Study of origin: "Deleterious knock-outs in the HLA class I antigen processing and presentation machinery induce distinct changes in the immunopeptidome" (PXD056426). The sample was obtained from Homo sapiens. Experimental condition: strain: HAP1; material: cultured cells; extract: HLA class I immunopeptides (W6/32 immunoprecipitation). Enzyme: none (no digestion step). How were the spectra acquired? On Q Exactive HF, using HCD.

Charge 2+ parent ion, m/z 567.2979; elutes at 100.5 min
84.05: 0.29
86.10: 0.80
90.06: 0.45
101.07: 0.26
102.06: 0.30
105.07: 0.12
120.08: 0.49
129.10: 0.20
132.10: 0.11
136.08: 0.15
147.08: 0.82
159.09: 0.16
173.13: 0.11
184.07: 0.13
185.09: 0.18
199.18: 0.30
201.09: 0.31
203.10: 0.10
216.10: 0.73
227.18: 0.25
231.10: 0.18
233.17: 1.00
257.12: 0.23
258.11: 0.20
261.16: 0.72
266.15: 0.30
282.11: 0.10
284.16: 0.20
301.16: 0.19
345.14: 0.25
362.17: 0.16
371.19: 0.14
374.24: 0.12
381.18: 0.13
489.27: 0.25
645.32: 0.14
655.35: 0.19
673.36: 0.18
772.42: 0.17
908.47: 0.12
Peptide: FLLDPSVSQGA
P(correct): 99%
Mods: none; Chemical formula: C51H80N12O17; Calculated mass: 1132.5764 Da; Backbone bonds with an ion: 7 of 10; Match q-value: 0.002
What each peak is:
| m/z | ion |
|---|---|
| 90.06 | y1 |
| 147.08 | y2 |
| 362.17 | y4 |
| 645.32 | y7 |
| 261.16 | b2 |
| 374.24 | b3 |
| 489.27 | b4 |
| 673.36 | b6 |
| 772.42 | b7 |
| 257.12 | y3-H2O |
| 258.11 | y3-NH3 |
| 345.14 | y4-NH3 |
| 655.35 | b6-H2O |
| 233.17 | a2 |
| 185.09 | int PS |
| 199.18 | int LL-CO |
| 216.10 | int SQ |
| 227.18 | int LL |
| 266.15 | int PSV-H2O |
| 284.16 | int PSV |
| 371.19 | int PSVS |
| 84.05 | imm Q-NH3 |
| 86.10 | imm L/I |
| 101.07 | imm Q |
| 120.08 | imm F |